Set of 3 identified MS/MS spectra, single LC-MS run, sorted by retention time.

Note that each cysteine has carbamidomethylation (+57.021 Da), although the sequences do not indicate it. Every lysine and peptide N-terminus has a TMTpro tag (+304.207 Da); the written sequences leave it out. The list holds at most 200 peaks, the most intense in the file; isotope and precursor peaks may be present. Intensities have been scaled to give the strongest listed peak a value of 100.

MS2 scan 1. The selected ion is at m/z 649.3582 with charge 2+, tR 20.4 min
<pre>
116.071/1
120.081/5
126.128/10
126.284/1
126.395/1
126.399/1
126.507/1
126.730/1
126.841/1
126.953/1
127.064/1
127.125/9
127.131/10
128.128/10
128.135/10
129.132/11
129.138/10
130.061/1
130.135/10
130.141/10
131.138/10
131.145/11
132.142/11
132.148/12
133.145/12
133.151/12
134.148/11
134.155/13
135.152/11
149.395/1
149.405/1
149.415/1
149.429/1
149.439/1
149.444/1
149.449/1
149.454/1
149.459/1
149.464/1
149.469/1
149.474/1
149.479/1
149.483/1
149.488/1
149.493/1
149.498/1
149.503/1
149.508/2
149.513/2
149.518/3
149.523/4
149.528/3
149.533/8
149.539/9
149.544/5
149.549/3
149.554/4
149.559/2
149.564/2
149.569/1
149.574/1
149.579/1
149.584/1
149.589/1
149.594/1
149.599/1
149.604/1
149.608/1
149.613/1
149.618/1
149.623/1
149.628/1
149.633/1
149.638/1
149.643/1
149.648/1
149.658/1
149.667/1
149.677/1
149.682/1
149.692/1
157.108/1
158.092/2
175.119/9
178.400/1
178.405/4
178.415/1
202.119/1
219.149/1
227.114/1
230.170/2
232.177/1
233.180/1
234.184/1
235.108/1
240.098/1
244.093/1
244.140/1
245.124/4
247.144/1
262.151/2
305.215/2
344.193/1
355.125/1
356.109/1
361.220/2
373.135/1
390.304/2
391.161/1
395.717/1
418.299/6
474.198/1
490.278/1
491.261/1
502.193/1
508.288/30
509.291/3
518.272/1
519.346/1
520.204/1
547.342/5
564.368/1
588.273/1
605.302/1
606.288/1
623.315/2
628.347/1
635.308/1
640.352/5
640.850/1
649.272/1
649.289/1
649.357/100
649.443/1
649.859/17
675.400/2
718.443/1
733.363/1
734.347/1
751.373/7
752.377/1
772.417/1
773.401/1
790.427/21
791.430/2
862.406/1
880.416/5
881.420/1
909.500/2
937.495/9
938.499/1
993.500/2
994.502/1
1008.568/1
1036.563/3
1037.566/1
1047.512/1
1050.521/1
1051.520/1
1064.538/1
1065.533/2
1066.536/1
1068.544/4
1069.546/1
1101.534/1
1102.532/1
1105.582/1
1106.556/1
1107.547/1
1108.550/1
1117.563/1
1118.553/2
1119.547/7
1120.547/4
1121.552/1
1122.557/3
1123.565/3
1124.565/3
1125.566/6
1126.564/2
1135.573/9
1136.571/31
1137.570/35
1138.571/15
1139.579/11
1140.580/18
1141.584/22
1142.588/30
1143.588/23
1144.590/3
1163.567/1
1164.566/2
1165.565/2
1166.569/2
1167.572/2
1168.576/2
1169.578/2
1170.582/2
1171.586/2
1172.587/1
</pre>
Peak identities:
649.357 → p^2
508.288 → y4
790.427 → b4
649.859 → p^2 M+1
134.155 → tag reporter
133.151 → tag reporter
132.148 → tag reporter
133.145 → tag reporter
132.142 → tag reporter
135.152 → tag reporter
129.132 → tag reporter
134.148 → tag reporter
131.145 → tag reporter
130.141 → tag reporter
128.135 → tag reporter
128.128 → tag reporter
126.128 → tag reporter
129.138 → tag reporter
131.138 → tag reporter
130.135 → tag reporter
127.131 → tag reporter
175.119 → y1
127.125 → tag reporter
937.495 → b5
751.373 → y6
418.299 → b1
547.342 → b2
120.081 → imm. F
880.416 → y7
640.352 → p-H2O^2
245.124 → y2-NH3
1036.563 → b6
509.291 → y4 M+1
262.151 → y2
675.400 → b3
305.215 → cleaved tag
158.092 → y1-NH3
791.430 → b4 M+1
623.315 → y5
909.500 → a5
390.304 → a1
361.220 → y3
355.125 → EQD-H2O internal
606.288 → y5-NH3
640.850 → p-H2O^2 M+1
491.261 → y4-NH3
938.499 → b5 M+1
344.193 → y3-NH3
490.278 → y4-H2O
373.135 → EQD internal
752.377 → y6 M+1
1008.568 → a6
733.363 → y6-H2O
391.161 → QDF internal
734.347 → y6-NH3
881.420 → y7 M+1
862.406 → y7-H2O
1105.582 → b7-H2O
520.204 → EQDF internal
605.302 → y5-H2O
519.346 → a2
773.401 → b4-NH3
244.140 → y2-H2O
772.417 → b4-H2O
157.108 → y1-H2O
1037.566 → b6 M+1
Suggested sequence: LEQDFVSR [secure, 99%]

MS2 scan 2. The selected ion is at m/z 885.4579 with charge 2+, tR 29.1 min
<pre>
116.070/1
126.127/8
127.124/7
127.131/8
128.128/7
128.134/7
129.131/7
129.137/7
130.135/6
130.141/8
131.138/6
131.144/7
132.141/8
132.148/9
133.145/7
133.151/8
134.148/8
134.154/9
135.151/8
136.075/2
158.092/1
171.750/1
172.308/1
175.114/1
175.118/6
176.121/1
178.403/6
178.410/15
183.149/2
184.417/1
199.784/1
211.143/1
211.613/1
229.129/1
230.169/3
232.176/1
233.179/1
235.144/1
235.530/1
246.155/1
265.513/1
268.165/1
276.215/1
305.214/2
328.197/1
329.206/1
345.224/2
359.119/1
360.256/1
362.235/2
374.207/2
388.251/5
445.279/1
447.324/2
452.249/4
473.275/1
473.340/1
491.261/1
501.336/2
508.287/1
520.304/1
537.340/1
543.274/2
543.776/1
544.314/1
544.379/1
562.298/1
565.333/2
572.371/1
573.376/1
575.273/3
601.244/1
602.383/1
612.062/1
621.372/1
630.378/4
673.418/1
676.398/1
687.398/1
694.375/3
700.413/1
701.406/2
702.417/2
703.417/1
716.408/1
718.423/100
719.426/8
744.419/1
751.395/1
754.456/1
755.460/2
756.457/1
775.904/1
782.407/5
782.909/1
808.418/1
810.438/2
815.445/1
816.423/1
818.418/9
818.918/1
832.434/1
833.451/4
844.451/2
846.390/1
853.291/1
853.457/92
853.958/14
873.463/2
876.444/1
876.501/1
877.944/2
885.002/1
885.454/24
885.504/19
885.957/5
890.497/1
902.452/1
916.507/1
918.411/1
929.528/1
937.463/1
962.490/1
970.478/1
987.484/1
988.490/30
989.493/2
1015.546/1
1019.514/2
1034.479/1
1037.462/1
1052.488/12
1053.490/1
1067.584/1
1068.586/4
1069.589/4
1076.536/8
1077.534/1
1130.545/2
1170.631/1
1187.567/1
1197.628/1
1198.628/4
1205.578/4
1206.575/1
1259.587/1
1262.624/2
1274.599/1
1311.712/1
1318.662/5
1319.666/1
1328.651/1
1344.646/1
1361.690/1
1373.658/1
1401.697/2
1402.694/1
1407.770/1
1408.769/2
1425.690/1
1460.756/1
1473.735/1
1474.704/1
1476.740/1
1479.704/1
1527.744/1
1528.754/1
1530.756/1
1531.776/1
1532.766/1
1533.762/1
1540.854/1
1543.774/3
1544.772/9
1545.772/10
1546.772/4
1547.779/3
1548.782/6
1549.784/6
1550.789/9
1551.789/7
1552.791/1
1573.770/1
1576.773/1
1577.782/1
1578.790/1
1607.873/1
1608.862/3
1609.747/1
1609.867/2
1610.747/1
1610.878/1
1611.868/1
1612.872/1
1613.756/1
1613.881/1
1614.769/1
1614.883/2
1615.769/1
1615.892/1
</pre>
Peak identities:
718.423 → y6
853.457 → p-CH4SO^2
988.490 → b7-CH4SO
885.454 → p^2
853.958 → p-CH4SO^2 M+1
1052.488 → b7
134.154 → tag reporter
132.148 → tag reporter
1076.536 → y10
719.426 → y6 M+1
127.131 → tag reporter
134.148 → tag reporter
130.141 → tag reporter
126.127 → tag reporter
133.151 → tag reporter
132.141 → tag reporter
135.151 → tag reporter
133.145 → tag reporter
129.137 → tag reporter
128.134 → tag reporter
129.131 → tag reporter
131.144 → tag reporter
128.128 → tag reporter
127.124 → tag reporter
131.138 → tag reporter
130.135 → tag reporter
175.118 → y1
1318.662 → y12
885.957 → p^2 M+1
630.378 → b3-CH4SO
1205.578 → y11
1198.628 → b9-CH4SO
833.451 → y7
452.249 → b1
694.375 → b3
374.207 → PLY internal
501.336 → b2-CH4SO
873.463 → b6-CH4SO
136.075 → imm. Y
989.493 → b7-CH4SO M+1
345.224 → y3
1262.624 → b9
305.214 → cleaved tag
565.333 → b2
1019.514 → y9
246.155 → y2
937.463 → b6
229.129 → y2-NH3
508.287 → y4
1077.534 → y10 M+1
687.398 → b4-CH4SO
1187.567 → y11-H2O
1053.490 → b7 M+1
1034.479 → b7-H2O
1319.666 → y12 M+1
1361.690 → b10-CH4SO
328.197 → y3-NH3
816.423 → y7-NH3
491.261 → y4-NH3
744.419 → b5-CH4SO
876.444 → p-H2O^2
751.395 → b4
359.119 → GGED internal
473.275 → PLYV internal
544.314 → PLYVA internal
815.445 → y7-H2O
962.490 → y8
1425.690 → b10
158.092 → y1-NH3
1460.756 → b11-CH4SO
537.340 → a2
176.121 → y1 M+1
621.372 → y5
808.418 → b5
1206.575 → y11 M+1
Suggested sequence: M[+15.9949]LEGGEDPLYVAR [secure, 99%]
Likely interfering peptide: GPLEPSEPAVVAAAR, 2+, precursor 884.50. Ions: b3 572.371, y8 754.456, b6 885.504, y11 1067.584

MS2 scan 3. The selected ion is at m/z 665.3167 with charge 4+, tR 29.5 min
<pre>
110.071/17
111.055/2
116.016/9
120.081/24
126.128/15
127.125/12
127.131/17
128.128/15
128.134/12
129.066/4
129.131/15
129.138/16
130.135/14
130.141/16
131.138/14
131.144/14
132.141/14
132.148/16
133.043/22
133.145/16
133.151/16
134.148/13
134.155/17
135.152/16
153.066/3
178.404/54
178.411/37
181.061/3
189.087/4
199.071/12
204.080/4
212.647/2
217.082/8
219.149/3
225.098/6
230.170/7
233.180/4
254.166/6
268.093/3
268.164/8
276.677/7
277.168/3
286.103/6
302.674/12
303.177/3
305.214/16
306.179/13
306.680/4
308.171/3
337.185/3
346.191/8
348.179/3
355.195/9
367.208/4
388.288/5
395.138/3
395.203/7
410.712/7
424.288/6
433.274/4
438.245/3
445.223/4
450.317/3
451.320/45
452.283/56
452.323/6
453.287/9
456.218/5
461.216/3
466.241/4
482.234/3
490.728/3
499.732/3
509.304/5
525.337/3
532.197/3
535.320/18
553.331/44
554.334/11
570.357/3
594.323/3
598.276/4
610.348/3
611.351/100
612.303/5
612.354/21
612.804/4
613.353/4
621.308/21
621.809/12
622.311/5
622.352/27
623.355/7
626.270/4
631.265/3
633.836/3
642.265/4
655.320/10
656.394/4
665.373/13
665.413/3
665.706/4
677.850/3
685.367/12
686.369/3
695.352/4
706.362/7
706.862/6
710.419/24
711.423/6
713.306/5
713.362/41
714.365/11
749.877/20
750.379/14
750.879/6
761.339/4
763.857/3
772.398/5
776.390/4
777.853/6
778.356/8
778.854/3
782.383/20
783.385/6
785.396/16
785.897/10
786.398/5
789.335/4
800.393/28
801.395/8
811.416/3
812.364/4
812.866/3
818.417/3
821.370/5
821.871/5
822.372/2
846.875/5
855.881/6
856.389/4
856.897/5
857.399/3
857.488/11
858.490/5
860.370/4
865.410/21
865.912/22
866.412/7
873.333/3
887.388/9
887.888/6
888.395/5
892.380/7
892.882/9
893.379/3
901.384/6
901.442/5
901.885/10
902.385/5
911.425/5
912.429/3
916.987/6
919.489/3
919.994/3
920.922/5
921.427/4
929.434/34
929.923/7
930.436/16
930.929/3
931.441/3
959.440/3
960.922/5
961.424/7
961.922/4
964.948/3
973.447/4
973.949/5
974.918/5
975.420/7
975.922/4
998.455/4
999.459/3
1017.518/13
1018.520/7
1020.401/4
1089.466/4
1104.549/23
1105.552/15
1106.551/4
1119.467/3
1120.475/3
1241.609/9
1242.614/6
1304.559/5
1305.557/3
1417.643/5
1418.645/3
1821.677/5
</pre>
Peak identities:
611.351 → y2
452.283 → b1
451.320 → y1
553.331 → b2
713.362 → b3
929.434 → b5
800.393 → b4
120.081 → imm. F
710.419 → y3
1104.549 → y6
133.043 → imm. C(cam)
865.912 → y12^2 M+1
865.410 → y12^2
612.354 → y2 M+1
621.308 → y7^2
782.383 → b4-H2O
749.877 → y10^2
535.320 → b2-H2O
127.131 → tag reporter
110.071 → imm. H
134.155 → tag reporter
132.148 → tag reporter
305.214 → cleaved tag
133.151 → tag reporter
930.436 → b5 M+1
129.138 → tag reporter
135.152 → tag reporter
785.396 → y11^2
130.141 → tag reporter
133.145 → tag reporter
1105.552 → y6 M+1
126.128 → tag reporter
129.131 → tag reporter
128.128 → tag reporter
131.144 → tag reporter
132.141 → tag reporter
131.138 → tag reporter
750.379 → y10^2 M+1
130.135 → tag reporter
306.179 → y2^2
1017.518 → y5
134.148 → tag reporter
128.134 → tag reporter
621.809 → y7^2 M+1
199.071 → SE-H2O internal
685.367 → a3
127.125 → tag reporter
554.334 → b2 M+1
857.488 → y4
714.365 → b3 M+1
785.897 → y11^2 M+1
901.885 → b13^2 M+1
1241.609 → y7
453.287 → b1 M+1
892.882 → b13-H2O^2 M+1
778.356 → b11^2 M+1
801.395 → b4 M+1
217.082 → SE internal
395.203 → SGIH internal
1018.520 → y5 M+1
975.420 → b14^2 M+1
706.362 → y9^2
892.380 → b13-H2O^2
866.412 → y12^2 M+2
750.879 → y10^2 M+2
783.385 → b4-H2O M+1
1242.614 → y7 M+1
901.384 → b13^2
777.853 → b11^2
452.323 → y1 M+1
424.288 → a1
225.098 → HS internal
711.423 → y3 M+1
706.862 → y9^2 M+1
902.385 → b13^2 M+2
973.949 → y14^2 M+1
612.303 → y7-H2O^2
1417.643 → b10
901.442 → a5
858.490 → y4 M+1
856.897 → y12-NH3^2
974.918 → b14^2
911.425 → b5-H2O
821.871 → b12^2 M+1
772.398 → a4
622.311 → y7^2 M+2
920.922 → y13-H2O^2
1304.559 → b9
786.398 → y11^2 M+2
821.370 → b12^2
776.390 → y11-H2O^2
1089.466 → b6
973.447 → y14^2
613.353 → y2 M+2
1106.551 → y6 M+2
695.352 → b3-H2O
921.427 → y13-H2O^2 M+1
812.364 → b12-H2O^2
612.804 → y7-H2O^2 M+1
306.680 → y2^2 M+1
189.087 → SE-CO internal
975.922 → b14^2 M+2
532.197 → HSCF internal
1305.557 → b9 M+1
931.441 → b5 M+2
912.429 → b5-H2O M+1
686.369 → a3 M+1
395.138 → SCF internal
1418.645 → b10 M+1
525.337 → a2
812.866 → b12-H2O^2 M+1
893.379 → b13-H2O^2 M+2
677.850 → y8^2
308.171 → GIH internal
594.323 → y2-NH3
778.854 → b11^2 M+2
857.399 → y12-NH3^2 M+1
822.372 → b12^2 M+2
Suggested sequence: FTCSECASGIHSCFVCK [secure, 99%]

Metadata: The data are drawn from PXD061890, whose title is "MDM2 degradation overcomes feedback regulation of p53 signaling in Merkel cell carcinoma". Source organism: Homo sapiens. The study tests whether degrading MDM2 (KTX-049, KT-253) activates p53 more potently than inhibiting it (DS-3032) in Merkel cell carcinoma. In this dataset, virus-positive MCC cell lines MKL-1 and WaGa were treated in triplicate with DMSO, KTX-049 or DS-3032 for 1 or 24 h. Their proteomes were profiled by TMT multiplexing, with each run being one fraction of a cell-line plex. Cells lysed in 8 M urea/EPPS, reduced (TCEP), alkylated (iodoacetamide), methanol-chloroform precipitated, trypsin digested, TMT labelled and fractionated; analysed on Orbitrap Fusion Lumos. Digestion: trypsin. MS instrument: Orbitrap Fusion Lumos | fragmentation: HCD.